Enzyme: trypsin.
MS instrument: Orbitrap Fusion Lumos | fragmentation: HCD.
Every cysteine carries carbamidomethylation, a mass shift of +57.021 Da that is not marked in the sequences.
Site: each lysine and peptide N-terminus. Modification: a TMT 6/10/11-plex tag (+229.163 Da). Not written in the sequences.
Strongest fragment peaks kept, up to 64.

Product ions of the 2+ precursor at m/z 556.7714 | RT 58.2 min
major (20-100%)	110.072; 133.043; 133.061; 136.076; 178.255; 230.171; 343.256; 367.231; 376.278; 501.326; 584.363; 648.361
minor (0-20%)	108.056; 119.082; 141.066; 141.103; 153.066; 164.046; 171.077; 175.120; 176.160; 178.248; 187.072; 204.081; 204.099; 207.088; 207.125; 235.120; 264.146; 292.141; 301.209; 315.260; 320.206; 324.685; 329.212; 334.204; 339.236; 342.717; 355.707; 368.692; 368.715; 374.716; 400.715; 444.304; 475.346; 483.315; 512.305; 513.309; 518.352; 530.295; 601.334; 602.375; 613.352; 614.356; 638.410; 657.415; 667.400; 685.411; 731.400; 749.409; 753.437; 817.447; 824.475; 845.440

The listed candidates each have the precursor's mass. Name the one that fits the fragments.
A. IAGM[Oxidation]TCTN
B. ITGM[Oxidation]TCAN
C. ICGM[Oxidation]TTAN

B - ITGM[Oxidation]TCAN. Series b and y, matched ions: 2 for A, 7 for B and 3 for C.

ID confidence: 0.99
Matched peaks: 133.04 is C(cam) immonium; 133.06 is y1; 187.07 is y2-NH3; 204.10 is y2; 230.17 is tag ion; 315.26 is a1; 343.26 is b1; 444.30 is b2; 483.32 is b3-H2O; 501.33 is b3; 584.36 is b4-CH4SO; 648.36 is b4; 685.41 is b5-CH4SO; 731.40 is b5-H2O; 749.41 is b5; 845.44 is b6-CH4SO